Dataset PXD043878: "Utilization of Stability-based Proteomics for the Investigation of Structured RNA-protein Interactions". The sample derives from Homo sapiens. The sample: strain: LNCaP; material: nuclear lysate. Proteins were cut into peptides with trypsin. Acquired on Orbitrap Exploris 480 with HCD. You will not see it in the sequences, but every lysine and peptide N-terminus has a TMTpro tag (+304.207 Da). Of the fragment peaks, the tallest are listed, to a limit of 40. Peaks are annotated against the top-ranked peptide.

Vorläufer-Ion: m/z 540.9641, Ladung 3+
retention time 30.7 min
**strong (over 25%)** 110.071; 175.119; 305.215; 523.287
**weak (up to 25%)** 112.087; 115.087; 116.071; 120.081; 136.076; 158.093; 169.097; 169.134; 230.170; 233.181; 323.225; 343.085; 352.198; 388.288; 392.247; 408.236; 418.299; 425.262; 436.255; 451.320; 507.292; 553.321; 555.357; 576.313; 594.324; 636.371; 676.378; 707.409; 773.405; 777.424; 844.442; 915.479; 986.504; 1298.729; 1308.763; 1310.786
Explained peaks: immonium H (110.071), immonium R-NH3 (112.087), immonium Y (136.076), y1-NH3 (158.093), internal PA (169.097), y1 (175.119), cleaved tag (305.215), internal HLT (352.198), b1 (436.255), b2 (507.292), b3-H2O (576.313), b3 (594.324), y6 (676.378), y7 (777.424)
Matches:
- MASHLTPAVYAR (confident)
Modified residues: only the fixed ones | Calculated monoisotopic mass: 1619.8778 Da | Precursor mass error: -4.5 ppm | Intensity explained: 50% | Cleavages seen: 6 of 11 | Protein: Creatine kinase U-type, mitochondrial (CKMT1A, P12532) | Position in protein: 63-74